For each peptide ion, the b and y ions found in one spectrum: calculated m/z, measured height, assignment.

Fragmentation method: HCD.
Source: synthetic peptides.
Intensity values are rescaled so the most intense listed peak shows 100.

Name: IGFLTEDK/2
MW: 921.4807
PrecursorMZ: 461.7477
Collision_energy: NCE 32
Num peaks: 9
147.113 7 y(1)
171.113 18 b(2)
262.140 29 y(2)
318.181 15 b(3)
391.182 13 y(3)
492.230 50 y(4)
605.314 34 y(5)
752.383 29 y(6)
809.404 100 y(7)

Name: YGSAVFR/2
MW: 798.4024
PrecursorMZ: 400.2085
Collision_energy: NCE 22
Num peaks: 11
175.119 4 y(1)
221.092 41 b(2)
290.166 5 y(5)++
308.124 11 b(3)
322.187 13 y(2)
379.161 3 b(4)
421.256 25 y(3)
478.230 1 b(5)
492.293 24 y(4)
579.325 72 y(5)
636.346 100 y(6)

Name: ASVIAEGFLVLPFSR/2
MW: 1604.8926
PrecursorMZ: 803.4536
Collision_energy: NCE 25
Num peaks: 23
175.119 5 y(1)
258.145 21 b(3)
262.151 3 y(2)
371.229 20 b(4)
409.219 2 y(3)
442.266 11 b(5)
506.272 100 y(4)
571.309 9 b(6)
618.343 2 y(11)++
619.356 65 y(5)
628.330 6 b(7)
674.885 5 y(12)++
718.425 44 y(6)
775.398 14 b(8)
831.509 37 y(7)
888.483 22 b(9)
978.577 23 y(8)
987.551 17 b(10)
1035.599 61 y(9)
1100.635 11 b(11)
1164.641 37 y(10)
1235.678 44 y(11)
1348.762 9 y(12)

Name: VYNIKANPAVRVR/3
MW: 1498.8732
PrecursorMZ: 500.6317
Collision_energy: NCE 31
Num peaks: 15
175.119 10 y(1)
263.139 17 b(2)
274.187 2 y(2)
349.227 4 y(6)++
377.182 20 b(3)
406.248 5 y(7)++
441.767 32 y(8)++
490.266 2 b(4)
505.815 83 y(9)++
562.357 42 y(10)++
619.378 100 y(11)++
697.447 4 y(6)
700.910 20 y(12)++
811.490 1 y(7)
882.527 2 y(8)

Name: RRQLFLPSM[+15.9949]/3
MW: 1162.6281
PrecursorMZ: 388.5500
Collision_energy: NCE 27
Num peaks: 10
166.053 30 y(1)
253.085 6 y(2)
277.680 4 b(4)++
350.138 4 y(3)
351.214 32 b(5)++
407.756 100 b(6)++
456.282 20 b(7)++
499.798 49 b(8)++
701.421 3 b(5)
814.505 2 b(6)